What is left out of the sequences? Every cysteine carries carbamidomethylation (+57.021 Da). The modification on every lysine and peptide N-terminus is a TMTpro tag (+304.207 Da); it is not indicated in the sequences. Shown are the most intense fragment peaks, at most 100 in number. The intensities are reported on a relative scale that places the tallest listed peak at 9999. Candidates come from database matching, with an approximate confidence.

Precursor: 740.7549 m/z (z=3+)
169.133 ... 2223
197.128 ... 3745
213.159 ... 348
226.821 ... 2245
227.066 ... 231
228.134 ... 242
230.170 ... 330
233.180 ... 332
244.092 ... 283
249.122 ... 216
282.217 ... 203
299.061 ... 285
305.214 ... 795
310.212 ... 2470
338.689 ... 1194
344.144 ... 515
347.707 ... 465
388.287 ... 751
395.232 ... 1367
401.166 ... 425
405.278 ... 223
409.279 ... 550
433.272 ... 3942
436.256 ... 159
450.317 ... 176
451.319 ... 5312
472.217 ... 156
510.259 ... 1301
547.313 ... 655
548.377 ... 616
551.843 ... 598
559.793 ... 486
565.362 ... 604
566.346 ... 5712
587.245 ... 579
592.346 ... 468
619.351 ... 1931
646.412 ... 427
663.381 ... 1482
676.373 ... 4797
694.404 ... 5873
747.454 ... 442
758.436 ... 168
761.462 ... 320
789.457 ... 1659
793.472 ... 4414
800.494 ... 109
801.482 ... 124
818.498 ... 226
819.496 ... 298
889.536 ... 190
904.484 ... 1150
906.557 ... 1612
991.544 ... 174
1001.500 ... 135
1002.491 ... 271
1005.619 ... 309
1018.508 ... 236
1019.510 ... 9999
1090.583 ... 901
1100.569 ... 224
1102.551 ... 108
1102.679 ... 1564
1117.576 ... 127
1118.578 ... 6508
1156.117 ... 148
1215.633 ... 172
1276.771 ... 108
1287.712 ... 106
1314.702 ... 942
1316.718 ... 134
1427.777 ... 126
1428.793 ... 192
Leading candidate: QWGIDDVPVIVQDK, almost certain, 99%
Calculated mass: 2219.2447 Da
Matched intensity: 81%
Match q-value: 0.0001
Precursor neutral mass: 2219.243 Da
Residues the ladder does not order: none
Assignments: 169.133 [int(VP-CO)], 197.128 [int(VP)], 213.159 [int(VI)], 228.134 [int(VQ)], 244.092 [int(QD)], 305.214 [whole tag], 310.212 [int(PVI)], 344.144 [int(IDD)], 347.707 [y(3)++], 401.166 [int(GIDD)], 405.278 [a(1)], 409.279 [int(VPVI)], 433.272 [b(1)], 451.319 [y(1)], 472.217 [int(WGID)], 551.843 [y(7)++], 566.346 [y(2)], 619.351 [b(2)], 676.373 [b(3)], 694.404 [y(3)], 761.462 [a(4)], 789.457 [b(4)], 793.472 [y(4)], 889.536 [y(5)-NH3], 904.484 [b(5)], 906.557 [y(5)], 1001.500 [b(6)-H2O], 1002.491 [b(6)-NH3], 1005.619 [y(6)], 1019.510 [b(6)], 1090.583 [a(7)], 1100.569 [b(7)-H2O], 1102.679 [y(7)], 1118.578 [b(7)], 1215.633 [b(8)], 1314.702 [b(9)], 1427.777 [b(10)], 1428.793 [b(10) 13C]

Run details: The digesting enzyme was trypsin. Data were collected on Orbitrap Fusion Lumos.